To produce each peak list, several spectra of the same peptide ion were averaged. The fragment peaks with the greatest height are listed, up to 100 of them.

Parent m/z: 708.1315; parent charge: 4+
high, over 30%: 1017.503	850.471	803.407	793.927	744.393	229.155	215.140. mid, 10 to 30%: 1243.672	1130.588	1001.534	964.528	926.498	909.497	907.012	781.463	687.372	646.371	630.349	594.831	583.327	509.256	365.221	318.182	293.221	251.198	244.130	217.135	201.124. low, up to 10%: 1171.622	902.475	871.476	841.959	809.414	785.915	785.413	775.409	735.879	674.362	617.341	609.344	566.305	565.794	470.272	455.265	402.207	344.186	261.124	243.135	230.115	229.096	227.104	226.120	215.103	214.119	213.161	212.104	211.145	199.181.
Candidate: IRAEFGEVDILVNNAGITRDNLLMR
P(correct): 99%
Modifications: none | Monoisotopic mass: 2828.4967 Da | Explained intensity: 69% | Bond coverage: 13 of 24 | Protein match: 3-oxoacyl-[acyl-carrier-protein] reductase FabG (fabG, P0AEK2) | Position in protein: 73-97 | Taxon: Escherichia coli
Matched peaks:
- internal-LV, 213.161
- internal-VN, 214.119
- internal-VD, 215.103
- internal-IT, 215.140
- internal-NN, 229.096
- b7++, 402.207
- b4+, 470.272
- b9++, 509.256
- b10++, 565.794
- b10++ 13C, 566.305
- y10++, 594.831
- b5+, 617.341
- y11++, 630.349
- y5+, 646.371
- b6+, 674.362
- y12++, 687.372
- y13-NH3++, 735.879
- y13++, 744.393
- a7+, 775.409
- b14++, 785.915
- y14++, 793.927
- b7+, 803.407
- y15-NH3++, 841.959
- y15++, 850.471
- b8+, 902.475
- y16++, 907.012
- y17++, 964.528
- b9+, 1017.503
- b10+, 1130.588
- y10-NH3+, 1171.622
- b11+, 1243.672

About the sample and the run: Derived from Escherichia coli. Fragmentation was carried out by HCD.